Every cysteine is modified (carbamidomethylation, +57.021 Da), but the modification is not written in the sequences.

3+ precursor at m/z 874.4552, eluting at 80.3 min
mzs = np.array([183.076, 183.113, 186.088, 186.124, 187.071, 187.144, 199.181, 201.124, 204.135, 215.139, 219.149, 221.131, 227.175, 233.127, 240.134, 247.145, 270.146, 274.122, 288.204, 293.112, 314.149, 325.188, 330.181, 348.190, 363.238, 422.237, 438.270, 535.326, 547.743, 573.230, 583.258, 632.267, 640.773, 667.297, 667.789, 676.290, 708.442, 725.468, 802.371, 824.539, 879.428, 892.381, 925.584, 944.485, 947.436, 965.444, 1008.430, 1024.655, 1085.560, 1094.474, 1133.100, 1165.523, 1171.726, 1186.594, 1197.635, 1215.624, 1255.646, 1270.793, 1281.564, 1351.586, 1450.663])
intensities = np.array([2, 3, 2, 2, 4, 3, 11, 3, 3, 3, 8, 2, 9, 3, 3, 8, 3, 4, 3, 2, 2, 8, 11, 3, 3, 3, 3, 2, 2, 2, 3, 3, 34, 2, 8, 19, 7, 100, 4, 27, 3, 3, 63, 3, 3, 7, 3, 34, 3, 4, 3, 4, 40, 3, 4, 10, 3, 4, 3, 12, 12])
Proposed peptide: ASGQNDKTYEADAVFVTVPLNILR
Conf.: almost certain, 99%
Calculated monoisotopic mass: 2620.3497 Da; Share of listed intensity explained: 86%; Bond coverage: 13 of 23; Source protein: Amine oxidase domain-containing protein (DPMN_036976, A0A9D4MCL2); Residues: 369-392; Species: Dreissena polymorpha; Neutral mass: 2620.344 Da; Order taken from the database: A1-D6, K7-T8, P19-I22, L23-R24
Annotation:
ion	m/z
y2	288.204
y6	725.468
y6^2	363.238
y7	824.539
y8	925.584
y9	1024.655
y10	1171.726
y11	1270.793
b6	573.230
b8	802.371
b9	965.444
b10	1094.474
b10^2	547.743
b11	1165.523
b11^2	583.258
b12^2	640.773
b13	1351.586
b13^2	676.290
b14	1450.663
y6-17	708.442
b9-18	947.436
b12-17^2	632.267
b13-18^2	667.297
b23-17^2	1215.624
VT-18 internal	183.113
GQ internal	186.088
AD internal	187.071
IL-28 internal	199.181
VT internal	201.124
VF-28 internal	219.149
IL internal	227.175
VF internal	247.145
YE internal	293.112
PLN internal	325.188
FVT-18 internal	330.181
FVT internal	348.190
PLNI internal	438.270

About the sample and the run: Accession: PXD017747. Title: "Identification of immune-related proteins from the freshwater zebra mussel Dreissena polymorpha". The sample derives from Dreissena polymorpha. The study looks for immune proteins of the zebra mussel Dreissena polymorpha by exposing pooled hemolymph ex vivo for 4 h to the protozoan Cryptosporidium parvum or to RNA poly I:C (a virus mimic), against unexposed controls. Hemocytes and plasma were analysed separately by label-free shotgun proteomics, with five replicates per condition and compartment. The digest was prepared with trypsin. Acquired on Q Exactive HF.